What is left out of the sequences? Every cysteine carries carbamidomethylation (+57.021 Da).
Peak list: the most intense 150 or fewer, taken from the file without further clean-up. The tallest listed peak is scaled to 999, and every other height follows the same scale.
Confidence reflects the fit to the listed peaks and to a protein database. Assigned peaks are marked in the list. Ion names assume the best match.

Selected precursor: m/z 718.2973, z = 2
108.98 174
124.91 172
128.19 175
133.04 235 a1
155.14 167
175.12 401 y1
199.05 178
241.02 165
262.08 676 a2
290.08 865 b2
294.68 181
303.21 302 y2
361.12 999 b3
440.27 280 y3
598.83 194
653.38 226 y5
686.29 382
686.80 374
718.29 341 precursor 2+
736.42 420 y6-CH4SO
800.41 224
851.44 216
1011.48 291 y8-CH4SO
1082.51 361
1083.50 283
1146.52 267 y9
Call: CEACDM[Oxidation]NVHKR
Certainty: 99%
Modified residues: oxidation on M6 | Chemical formula: C54H90N20O20S3 | Calculated monoisotopic mass: 1434.5802 Da | Cleavages seen: 6 of 10 | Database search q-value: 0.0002 | Source protein: protein kinase C (MEDL_52738, A0A8S3U3G8) | Observed mass: 1434.580 Da | Order taken from the database: C1-E2, C4-M6, N7-V8

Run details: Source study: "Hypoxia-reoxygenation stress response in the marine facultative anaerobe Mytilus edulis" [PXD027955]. Organism(s): Mytilus edulis. The proteins underwent trypsin digestion. Instrument for these spectra: Q Exactive.